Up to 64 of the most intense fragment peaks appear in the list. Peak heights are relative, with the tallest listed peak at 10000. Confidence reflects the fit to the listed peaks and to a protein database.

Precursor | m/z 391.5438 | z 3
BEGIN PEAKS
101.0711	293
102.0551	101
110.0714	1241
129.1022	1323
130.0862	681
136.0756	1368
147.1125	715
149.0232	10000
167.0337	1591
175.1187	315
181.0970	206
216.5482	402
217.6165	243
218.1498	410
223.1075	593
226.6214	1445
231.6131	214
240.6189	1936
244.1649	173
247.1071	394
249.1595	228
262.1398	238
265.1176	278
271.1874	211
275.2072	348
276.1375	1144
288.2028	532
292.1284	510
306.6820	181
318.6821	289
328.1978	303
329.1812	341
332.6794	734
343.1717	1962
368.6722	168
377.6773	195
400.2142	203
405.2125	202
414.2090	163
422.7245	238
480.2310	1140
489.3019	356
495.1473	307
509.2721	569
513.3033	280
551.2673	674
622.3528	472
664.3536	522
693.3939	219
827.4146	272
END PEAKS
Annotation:
343.1717,b3
240.6189,b4^2
136.0756,imm. Y
129.1022,y1-H2O
110.0714,imm. H
276.1375,b5^2
480.2310,b4
332.6794,b6^2
147.1125,y1
130.0862,y1-NH3
551.2673,b5
509.2721,y4
664.3536,b6
292.1284,internal YQ
622.3528,y5
218.1498,y2
329.1812,y3-NH3
328.1978,y3-H2O
101.0711,imm. Q
827.4146,b7
693.3939,y6
231.6131,b4-H2O^2
405.2125,internal LYQ
414.2090,b7^2
Interpretation: RADHALYQAK (high, 99%)
Mass error: -0.2 ppm
Intensity explained: 47%
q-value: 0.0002
From protein: diguanylate cyclase (NAMH_0895, B9L9J0)
Neutral mass: 1171.610 Da

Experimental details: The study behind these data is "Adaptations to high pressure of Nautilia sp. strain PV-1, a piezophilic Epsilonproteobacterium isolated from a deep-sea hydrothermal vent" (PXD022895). Sampled organism(s): Nautilia sp. PV-1. The protease used was trypsin. The instrument in this experiment was Q Exactive HF.